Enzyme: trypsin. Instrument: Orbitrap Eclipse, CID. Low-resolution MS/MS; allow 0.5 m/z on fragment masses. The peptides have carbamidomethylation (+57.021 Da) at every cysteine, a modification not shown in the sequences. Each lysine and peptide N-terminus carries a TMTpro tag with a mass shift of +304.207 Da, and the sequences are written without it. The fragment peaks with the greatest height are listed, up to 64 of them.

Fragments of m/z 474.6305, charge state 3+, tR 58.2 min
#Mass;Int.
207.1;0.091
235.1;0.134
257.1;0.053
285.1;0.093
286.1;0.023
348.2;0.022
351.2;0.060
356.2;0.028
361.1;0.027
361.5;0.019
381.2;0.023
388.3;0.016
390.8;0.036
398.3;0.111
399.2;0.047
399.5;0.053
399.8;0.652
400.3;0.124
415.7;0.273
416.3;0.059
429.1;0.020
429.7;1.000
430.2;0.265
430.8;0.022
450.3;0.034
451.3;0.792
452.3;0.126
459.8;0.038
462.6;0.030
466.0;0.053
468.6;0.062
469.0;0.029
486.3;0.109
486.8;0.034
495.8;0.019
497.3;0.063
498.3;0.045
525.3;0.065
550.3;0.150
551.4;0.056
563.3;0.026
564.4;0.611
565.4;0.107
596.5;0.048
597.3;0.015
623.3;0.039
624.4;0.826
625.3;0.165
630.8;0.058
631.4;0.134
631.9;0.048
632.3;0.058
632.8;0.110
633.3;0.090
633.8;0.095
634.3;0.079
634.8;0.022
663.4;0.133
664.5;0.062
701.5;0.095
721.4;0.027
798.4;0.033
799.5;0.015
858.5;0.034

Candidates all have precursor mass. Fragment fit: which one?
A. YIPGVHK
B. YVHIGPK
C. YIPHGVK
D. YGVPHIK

D
How many b and y ions does each candidate match? 3 for A, 3 for B, 4 for C and 13 for D.

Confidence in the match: confident
Assignments: y(4)^2 at 399.8; b(5)^2 at 429.7; y(1) at 451.3; y(1) iso1 at 452.3; b(6)^2 at 486.3; a(2) at 497.3; b(2) at 525.3; y(2) at 564.4; y(2) iso1 at 565.4; b(3) at 624.4; b(3) iso1 at 625.3; y(3) at 701.5; b(4) at 721.4; y(4) at 798.4; y(4) iso1 at 799.5; b(5) at 858.5